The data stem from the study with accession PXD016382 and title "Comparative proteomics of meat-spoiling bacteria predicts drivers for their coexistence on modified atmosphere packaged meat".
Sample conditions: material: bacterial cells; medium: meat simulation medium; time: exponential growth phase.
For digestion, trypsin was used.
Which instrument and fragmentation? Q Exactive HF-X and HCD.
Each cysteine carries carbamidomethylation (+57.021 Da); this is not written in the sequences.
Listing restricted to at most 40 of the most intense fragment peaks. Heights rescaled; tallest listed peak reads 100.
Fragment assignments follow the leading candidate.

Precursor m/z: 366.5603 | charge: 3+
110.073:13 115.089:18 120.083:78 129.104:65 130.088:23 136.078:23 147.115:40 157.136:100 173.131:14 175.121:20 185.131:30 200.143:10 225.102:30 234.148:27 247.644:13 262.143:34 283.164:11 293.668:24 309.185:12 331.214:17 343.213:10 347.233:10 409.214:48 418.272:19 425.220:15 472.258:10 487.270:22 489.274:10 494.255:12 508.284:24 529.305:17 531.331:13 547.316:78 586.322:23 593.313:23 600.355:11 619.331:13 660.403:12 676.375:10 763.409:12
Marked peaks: y1 +R 175.121 | y4 +PSQ 487.270 | y5 +L 600.355 | a2 115.089
Shortlist:
  AANIKLPSQR (90%)
PTMs: none
Calculated monoisotopic mass: 1096.6353 Da
Error: +21.6 ppm
Explained intensity: 7%
Backbone bonds with an ion: 3 of 9